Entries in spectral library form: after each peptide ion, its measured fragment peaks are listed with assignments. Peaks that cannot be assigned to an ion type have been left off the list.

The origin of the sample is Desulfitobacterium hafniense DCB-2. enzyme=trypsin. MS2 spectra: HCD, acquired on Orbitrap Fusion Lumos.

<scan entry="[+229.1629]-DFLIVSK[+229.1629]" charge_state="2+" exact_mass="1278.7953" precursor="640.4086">
<peaks>
  <Peak moz="120.081" rel="103" annotation="imm(F)"/>
  <Peak moz="230.171" rel="1000" annotation="cleaved tag"/>
  <Peak moz="345.199" rel="652" annotation="b(1)"/>
  <Peak moz="376.278" rel="328" annotation="y(1)"/>
  <Peak moz="463.310" rel="472" annotation="y(2)"/>
  <Peak moz="464.274" rel="231" annotation="a(2)"/>
  <Peak moz="492.268" rel="519" annotation="b(2)"/>
  <Peak moz="562.379" rel="445" annotation="y(3)"/>
  <Peak moz="577.358" rel="194" annotation="a(3)"/>
  <Peak moz="605.353" rel="680" annotation="b(3)"/>
  <Peak moz="631.402" rel="71" annotation="precursor-18(2+)"/>
  <Peak moz="675.464" rel="311" annotation="y(4)"/>
  <Peak moz="718.437" rel="650" annotation="b(4)"/>
  <Peak moz="788.549" rel="102" annotation="y(5)"/>
  <Peak moz="817.505" rel="317" annotation="b(5)"/>
  <Peak moz="935.615" rel="207" annotation="y(6)"/>
</peaks>
</scan>
Est. probability: 0.99

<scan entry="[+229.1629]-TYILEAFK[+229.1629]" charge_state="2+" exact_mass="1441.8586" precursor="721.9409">
<peaks>
  <Peak moz="120.081" rel="36" annotation="imm(F)"/>
  <Peak moz="136.076" rel="93" annotation="imm(Y)"/>
  <Peak moz="227.176" rel="35" annotation="internal-IL"/>
  <Peak moz="230.171" rel="1000" annotation="cleaved tag"/>
  <Peak moz="243.135" rel="56" annotation="internal-LE"/>
  <Peak moz="277.156" rel="63" annotation="internal-YI"/>
  <Peak moz="303.224" rel="228" annotation="a(1)"/>
  <Peak moz="331.219" rel="574" annotation="b(1)"/>
  <Peak moz="376.278" rel="407" annotation="y(1)"/>
  <Peak moz="466.288" rel="279" annotation="a(2)"/>
  <Peak moz="476.272" rel="106" annotation="b(2)-18"/>
  <Peak moz="494.283" rel="730" annotation="b(2)"/>
  <Peak moz="523.346" rel="301" annotation="y(2)"/>
  <Peak moz="579.372" rel="247" annotation="a(3)"/>
  <Peak moz="594.383" rel="399" annotation="y(3)"/>
  <Peak moz="607.367" rel="544" annotation="b(3)"/>
  <Peak moz="705.415" rel="52" annotation="y(4)-18"/>
  <Peak moz="821.499" rel="95" annotation="a(5)"/>
  <Peak moz="836.509" rel="400" annotation="y(5)"/>
  <Peak moz="849.494" rel="523" annotation="b(5)"/>
  <Peak moz="892.533" rel="40" annotation="a(6)"/>
  <Peak moz="920.531" rel="324" annotation="b(6)"/>
  <Peak moz="949.594" rel="177" annotation="y(6)"/>
  <Peak moz="1067.597" rel="100" annotation="b(7)"/>
  <Peak moz="1112.657" rel="221" annotation="y(7)"/>
</peaks>
</scan>
Est. probability: 0.99

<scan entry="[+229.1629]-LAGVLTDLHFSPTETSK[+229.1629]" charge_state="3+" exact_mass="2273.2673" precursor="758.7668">
<peaks>
  <Peak moz="110.072" rel="585" annotation="imm(H)"/>
  <Peak moz="120.081" rel="24" annotation="imm(F)"/>
  <Peak moz="217.083" rel="24" annotation="internal-TD"/>
  <Peak moz="223.156" rel="31" annotation="y(2)-18(2+)"/>
  <Peak moz="230.171" rel="222" annotation="cleaved tag"/>
  <Peak moz="251.151" rel="67" annotation="internal-LH"/>
  <Peak moz="257.141" rel="53" annotation="internal-HF-28"/>
  <Peak moz="285.136" rel="77" annotation="internal-HF"/>
  <Peak moz="312.157" rel="20" annotation="internal-LTD-18"/>
  <Peak moz="315.261" rel="41" annotation="a(1)"/>
  <Peak moz="330.167" rel="17" annotation="internal-LTD"/>
  <Peak moz="343.256" rel="98" annotation="b(1)"/>
  <Peak moz="354.158" rel="14" annotation="internal-HFS-18"/>
  <Peak moz="372.168" rel="20" annotation="internal-HFS"/>
  <Peak moz="376.277" rel="93" annotation="y(1)"/>
  <Peak moz="398.220" rel="31" annotation="internal-LHF"/>
  <Peak moz="414.293" rel="67" annotation="b(2)"/>
  <Peak moz="463.310" rel="112" annotation="y(2)"/>
  <Peak moz="471.315" rel="123" annotation="b(3)"/>
  <Peak moz="542.389" rel="71" annotation="a(4)"/>
  <Peak moz="564.358" rel="166" annotation="y(3)"/>
  <Peak moz="570.384" rel="344" annotation="b(4)"/>
  <Peak moz="575.348" rel="76" annotation="b(9)(2+)"/>
  <Peak moz="675.391" rel="20" annotation="y(4)-18"/>
  <Peak moz="683.468" rel="171" annotation="b(5)"/>
  <Peak moz="692.398" rel="20" annotation="b(11)(2+)"/>
  <Peak moz="693.401" rel="95" annotation="y(4)"/>
  <Peak moz="766.506" rel="14" annotation="b(6)-18"/>
  <Peak moz="776.438" rel="15" annotation="y(5)-18"/>
  <Peak moz="784.516" rel="62" annotation="b(6)"/>
  <Peak moz="794.449" rel="83" annotation="y(5)"/>
  <Peak moz="873.491" rel="29" annotation="y(6)-18"/>
  <Peak moz="881.533" rel="47" annotation="b(7)-18"/>
  <Peak moz="891.502" rel="431" annotation="y(6)"/>
  <Peak moz="899.543" rel="1000" annotation="b(7)"/>
  <Peak moz="960.523" rel="43" annotation="y(7)-18"/>
  <Peak moz="978.534" rel="320" annotation="y(7)"/>
  <Peak moz="984.632" rel="59" annotation="a(8)"/>
  <Peak moz="1012.627" rel="450" annotation="b(8)"/>
  <Peak moz="1107.592" rel="29" annotation="y(8)-18"/>
  <Peak moz="1121.690" rel="14" annotation="a(9)"/>
  <Peak moz="1125.603" rel="178" annotation="y(8)"/>
  <Peak moz="1149.685" rel="21" annotation="b(9)"/>
  <Peak moz="1262.660" rel="19" annotation="y(9)"/>
</peaks>
</scan>
Est. probability: 0.99